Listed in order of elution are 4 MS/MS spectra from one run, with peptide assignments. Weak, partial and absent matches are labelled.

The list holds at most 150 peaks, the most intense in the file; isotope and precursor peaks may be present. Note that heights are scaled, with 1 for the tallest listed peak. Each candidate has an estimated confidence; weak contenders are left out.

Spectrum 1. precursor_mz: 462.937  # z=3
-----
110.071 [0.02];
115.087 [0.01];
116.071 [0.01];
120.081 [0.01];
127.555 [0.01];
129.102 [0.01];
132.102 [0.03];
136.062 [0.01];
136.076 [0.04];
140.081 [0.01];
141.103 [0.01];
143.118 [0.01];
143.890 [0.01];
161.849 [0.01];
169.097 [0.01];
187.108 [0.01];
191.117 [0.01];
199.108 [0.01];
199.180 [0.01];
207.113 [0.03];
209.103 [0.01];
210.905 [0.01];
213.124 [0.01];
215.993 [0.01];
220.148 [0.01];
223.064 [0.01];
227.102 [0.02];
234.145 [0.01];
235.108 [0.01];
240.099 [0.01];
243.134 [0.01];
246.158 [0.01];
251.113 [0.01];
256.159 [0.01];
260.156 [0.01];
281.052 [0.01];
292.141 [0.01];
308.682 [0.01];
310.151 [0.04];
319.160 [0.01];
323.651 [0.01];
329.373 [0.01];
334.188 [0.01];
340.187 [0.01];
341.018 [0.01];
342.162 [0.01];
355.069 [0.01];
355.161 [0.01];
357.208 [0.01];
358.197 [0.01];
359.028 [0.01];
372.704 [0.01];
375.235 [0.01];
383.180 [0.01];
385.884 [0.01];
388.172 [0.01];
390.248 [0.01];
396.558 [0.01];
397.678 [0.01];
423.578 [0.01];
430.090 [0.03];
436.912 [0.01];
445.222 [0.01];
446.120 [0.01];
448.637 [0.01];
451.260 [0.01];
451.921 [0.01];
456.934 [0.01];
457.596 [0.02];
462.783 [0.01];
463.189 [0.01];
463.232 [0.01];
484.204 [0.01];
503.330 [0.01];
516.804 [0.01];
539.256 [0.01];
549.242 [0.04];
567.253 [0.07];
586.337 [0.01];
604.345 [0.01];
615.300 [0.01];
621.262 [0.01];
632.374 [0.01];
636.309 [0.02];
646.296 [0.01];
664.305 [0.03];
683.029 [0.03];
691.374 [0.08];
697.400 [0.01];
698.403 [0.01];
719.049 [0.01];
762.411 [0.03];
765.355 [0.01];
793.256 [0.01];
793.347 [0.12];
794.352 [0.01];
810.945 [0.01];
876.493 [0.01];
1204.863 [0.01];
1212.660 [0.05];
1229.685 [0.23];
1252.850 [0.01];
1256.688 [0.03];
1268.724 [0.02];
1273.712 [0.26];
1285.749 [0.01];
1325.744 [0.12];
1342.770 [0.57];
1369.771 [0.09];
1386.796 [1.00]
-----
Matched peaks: y1 +L = 132.102, y3 +SR = 375.235, y4 +K = 503.330, y5 +E = 632.374, y7 +PF = 876.493, y8^2 +R = 516.804, y10 +PR = 1285.749, b2 +TP = 199.108, b4^2 +RR = 256.159, y6-NH3 = 762.411, y9-NH3^2 = 586.337, y10-NH3 = 1268.724, precursor-H2O^3 = 456.934, precursor = 1386.796, immonium F = 120.081
What it could be:
1. TPRRPFEKSRL, 60%
2. something unlisted, 40%

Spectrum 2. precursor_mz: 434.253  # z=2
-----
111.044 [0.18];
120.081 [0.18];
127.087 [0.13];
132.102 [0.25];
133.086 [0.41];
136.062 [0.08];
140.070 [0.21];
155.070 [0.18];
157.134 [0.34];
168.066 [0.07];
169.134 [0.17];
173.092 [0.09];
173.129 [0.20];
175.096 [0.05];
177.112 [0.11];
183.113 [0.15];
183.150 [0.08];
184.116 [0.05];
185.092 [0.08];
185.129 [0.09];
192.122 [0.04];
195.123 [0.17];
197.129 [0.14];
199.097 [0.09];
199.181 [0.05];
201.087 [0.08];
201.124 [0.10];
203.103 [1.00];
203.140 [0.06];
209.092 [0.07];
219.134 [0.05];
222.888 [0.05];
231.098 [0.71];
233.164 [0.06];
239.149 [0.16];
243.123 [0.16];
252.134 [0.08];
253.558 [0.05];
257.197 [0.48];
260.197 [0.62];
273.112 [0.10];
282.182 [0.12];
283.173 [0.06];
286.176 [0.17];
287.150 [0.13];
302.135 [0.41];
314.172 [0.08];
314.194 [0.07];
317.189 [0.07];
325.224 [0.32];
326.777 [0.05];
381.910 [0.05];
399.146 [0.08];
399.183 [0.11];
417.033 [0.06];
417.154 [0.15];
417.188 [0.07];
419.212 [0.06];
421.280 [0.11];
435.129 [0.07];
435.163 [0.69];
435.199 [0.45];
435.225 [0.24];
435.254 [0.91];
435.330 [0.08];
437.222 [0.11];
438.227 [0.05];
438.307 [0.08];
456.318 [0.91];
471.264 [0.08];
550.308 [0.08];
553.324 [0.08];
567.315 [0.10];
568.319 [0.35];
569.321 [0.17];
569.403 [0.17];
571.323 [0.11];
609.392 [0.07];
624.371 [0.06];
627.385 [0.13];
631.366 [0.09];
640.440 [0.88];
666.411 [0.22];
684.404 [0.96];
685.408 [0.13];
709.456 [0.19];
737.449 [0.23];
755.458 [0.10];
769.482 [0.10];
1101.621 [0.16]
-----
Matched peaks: -
What it could be: unassigned

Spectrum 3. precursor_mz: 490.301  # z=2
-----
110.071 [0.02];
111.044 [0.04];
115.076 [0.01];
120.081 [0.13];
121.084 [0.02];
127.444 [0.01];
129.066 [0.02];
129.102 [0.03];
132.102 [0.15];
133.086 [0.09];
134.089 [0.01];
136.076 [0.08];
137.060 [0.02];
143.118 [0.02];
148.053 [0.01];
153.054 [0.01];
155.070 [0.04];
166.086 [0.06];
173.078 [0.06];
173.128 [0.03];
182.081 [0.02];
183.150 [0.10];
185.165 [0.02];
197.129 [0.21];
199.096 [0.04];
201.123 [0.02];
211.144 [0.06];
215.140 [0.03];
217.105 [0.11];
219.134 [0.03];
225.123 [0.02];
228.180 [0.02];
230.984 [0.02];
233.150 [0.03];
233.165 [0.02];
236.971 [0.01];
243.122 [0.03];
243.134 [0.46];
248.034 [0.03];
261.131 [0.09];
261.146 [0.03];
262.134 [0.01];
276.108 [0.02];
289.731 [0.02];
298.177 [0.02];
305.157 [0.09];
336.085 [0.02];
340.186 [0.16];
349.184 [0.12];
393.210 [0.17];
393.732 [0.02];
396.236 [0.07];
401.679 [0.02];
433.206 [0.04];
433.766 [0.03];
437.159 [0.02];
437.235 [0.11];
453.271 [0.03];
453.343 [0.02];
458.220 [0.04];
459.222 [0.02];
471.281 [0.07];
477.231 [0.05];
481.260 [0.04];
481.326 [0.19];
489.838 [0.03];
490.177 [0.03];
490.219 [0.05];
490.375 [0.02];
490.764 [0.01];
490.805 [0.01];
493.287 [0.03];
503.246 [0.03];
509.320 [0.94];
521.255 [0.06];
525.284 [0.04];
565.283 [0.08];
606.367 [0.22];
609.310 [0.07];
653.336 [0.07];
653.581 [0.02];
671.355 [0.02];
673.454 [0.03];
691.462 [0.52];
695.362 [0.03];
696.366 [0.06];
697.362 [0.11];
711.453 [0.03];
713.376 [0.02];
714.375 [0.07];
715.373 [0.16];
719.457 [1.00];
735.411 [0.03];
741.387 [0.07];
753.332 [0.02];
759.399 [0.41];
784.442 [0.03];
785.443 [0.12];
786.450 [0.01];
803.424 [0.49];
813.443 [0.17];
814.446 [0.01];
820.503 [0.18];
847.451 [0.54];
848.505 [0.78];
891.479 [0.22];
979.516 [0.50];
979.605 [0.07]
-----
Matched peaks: y1 +I = 132.102, y2 +E = 261.146, y4 +PI = 471.281, b4 = 396.236, b5 +I = 509.320, b6 +P = 606.367, b7 +I = 719.457, b8 +E = 848.505, y2-H2O = 243.134, y4-H2O = 453.271, a5 = 481.326, a7 = 691.462, a8 = 820.503, internal PIE = 340.186
What it could be:
1. RPAAIPIEI, 85%
2. something unlisted, 15%
Mods: none; Monoisotopic mass: 978.5862 Da; Bonds covered: 5 of 8; Order taken from the database: R1-A4

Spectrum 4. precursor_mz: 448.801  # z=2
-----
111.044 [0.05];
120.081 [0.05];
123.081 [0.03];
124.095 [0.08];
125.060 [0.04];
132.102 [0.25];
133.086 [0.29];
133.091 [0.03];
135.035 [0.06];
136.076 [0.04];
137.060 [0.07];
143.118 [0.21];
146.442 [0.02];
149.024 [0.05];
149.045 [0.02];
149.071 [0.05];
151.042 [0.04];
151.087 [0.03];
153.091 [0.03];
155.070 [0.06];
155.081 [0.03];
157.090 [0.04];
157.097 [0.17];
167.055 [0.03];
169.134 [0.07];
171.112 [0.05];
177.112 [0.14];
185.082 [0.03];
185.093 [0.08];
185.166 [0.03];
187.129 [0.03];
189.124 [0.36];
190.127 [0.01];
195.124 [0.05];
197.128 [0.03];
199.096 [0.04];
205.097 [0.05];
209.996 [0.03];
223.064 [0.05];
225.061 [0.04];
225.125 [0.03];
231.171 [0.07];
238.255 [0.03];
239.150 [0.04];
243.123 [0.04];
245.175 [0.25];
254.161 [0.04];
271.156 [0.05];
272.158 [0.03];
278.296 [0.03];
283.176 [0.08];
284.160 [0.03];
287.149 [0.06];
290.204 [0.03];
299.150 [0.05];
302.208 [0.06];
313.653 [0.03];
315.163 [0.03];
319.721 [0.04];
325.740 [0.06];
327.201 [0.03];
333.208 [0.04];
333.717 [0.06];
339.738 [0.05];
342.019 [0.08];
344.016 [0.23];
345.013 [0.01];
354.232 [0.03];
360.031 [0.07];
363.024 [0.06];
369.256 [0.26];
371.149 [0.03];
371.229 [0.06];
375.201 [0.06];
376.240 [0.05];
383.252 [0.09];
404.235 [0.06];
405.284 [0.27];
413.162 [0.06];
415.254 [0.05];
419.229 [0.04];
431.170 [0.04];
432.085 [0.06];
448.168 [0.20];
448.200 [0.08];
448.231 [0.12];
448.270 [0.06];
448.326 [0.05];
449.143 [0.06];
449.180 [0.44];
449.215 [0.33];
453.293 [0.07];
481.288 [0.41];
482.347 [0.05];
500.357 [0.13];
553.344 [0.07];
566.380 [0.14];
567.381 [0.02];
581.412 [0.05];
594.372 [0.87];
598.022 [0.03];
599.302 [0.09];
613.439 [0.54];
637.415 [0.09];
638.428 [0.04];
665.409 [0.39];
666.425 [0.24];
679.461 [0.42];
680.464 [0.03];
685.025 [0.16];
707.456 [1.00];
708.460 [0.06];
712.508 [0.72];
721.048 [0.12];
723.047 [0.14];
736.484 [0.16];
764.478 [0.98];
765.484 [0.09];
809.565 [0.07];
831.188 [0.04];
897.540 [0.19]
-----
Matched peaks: y1 +L = 132.102, y2 +V = 231.171, y4 +RL = 500.357, y5 +L = 613.439, y6 +V = 712.508, y7 +P = 809.565, y7^2 = 405.284, b2 +SP = 185.093, b3 +V = 284.160, b5 +LR = 553.344, b6 +L = 666.425, b6^2 = 333.717, b7^2 +V = 383.252, y4-H2O = 482.347, a2 = 157.097
What it could be:
1. SPVLRLVL, 95%
Mods: none; Monoisotopic mass: 895.5855 Da; Bonds covered: 7 of 7; Order taken from the database: none

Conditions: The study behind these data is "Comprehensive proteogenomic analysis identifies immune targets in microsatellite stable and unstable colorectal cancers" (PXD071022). This one is from Homo sapiens. Recorded for this sample: material: primary tumor tissue (colon); clinical group: colorectal adenocarcinoma; extract: HLA class I peptides (W6/32 immunoprecipitation). Protease: none. The experiment used Orbitrap Ascend as its mass spectrometer.